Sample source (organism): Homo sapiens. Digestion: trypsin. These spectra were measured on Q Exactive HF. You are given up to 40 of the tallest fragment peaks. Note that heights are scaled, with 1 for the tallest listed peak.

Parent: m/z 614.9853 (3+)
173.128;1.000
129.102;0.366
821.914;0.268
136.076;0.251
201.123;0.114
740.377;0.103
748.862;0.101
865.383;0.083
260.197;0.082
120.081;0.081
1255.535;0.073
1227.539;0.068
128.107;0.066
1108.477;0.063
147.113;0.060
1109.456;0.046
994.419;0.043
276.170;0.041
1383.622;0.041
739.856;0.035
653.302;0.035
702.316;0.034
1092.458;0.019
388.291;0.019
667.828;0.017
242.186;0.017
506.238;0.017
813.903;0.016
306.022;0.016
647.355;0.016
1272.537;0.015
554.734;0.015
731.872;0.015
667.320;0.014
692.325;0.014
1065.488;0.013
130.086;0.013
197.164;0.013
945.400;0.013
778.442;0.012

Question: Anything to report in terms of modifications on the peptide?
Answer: Negative.

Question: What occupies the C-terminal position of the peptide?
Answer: Lysine (K)

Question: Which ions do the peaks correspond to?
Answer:
* 147.113 = y1
* 260.197 = y2
* 388.291 = y3
* 778.442 = y6
* 647.355 = y10^2+
* 740.377 = y12^2+
* 821.914 = y13^2+
* 201.123 = b2
* 1065.488 = b9
* 129.102 = y1-H2O
* 130.086 = y1-NH3
* 242.186 = y2-H2O
* 731.872 = y12-NH3^2+
* 173.128 = a2
* 276.170 = internal-FK
* 506.238 = internal-YGER
* 120.081 = Imm-F
* 136.076 = Imm-Y

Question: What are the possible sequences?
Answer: SIYGERFPDENFKLK (0.99)

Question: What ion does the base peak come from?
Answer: The ion a2 gives the peak at m/z 173.128; it corresponds to the first 2 residues (SI), charge 1+, minus CO.